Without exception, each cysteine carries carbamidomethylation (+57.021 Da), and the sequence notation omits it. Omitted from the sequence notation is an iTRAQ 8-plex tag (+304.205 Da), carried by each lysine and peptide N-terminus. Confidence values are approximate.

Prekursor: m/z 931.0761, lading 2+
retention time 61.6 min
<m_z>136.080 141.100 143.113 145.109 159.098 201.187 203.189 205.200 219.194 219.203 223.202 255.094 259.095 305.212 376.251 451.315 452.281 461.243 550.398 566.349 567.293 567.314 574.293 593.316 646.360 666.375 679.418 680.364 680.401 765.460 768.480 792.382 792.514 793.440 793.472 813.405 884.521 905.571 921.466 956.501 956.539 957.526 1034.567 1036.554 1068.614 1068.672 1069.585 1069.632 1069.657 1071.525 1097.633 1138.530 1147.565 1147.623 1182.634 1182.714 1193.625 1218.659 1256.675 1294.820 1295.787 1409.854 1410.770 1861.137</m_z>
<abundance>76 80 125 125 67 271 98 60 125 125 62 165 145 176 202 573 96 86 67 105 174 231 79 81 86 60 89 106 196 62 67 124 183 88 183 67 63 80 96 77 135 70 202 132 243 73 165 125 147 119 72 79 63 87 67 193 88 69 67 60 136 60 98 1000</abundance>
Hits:
- FDLIYLILDK (very high)
Mods: only the fixed ones
Molecular formula: C76[13C]14H145N17[15N]2O22
Share of listed intensity explained: 42%
Backbone bonds with an ion: 9 of 9
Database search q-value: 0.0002
Measured neutral mass: 1860.138 Da
Fragment annotation: intact tag 305.212; y1 451.315; b1 452.281; y2 566.349; b2 567.314; y3 679.418; b3 680.401; y4 792.514; b4 793.472; b5 956.539; y6 1068.672; b6 1069.632; b7 1182.714; y8 1294.820; b8 1295.787; y9 1409.854; parent 1861.137

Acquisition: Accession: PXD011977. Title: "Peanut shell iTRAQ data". Material from Arachis hypogaea was analysed. Sample details: run type: fraction series; material: shell; extract: high-pH reversed-phase peptide fraction; itraq channels: mixed treatment conditions. The digestion used trypsin. The measurements were made on TripleTOF 5600.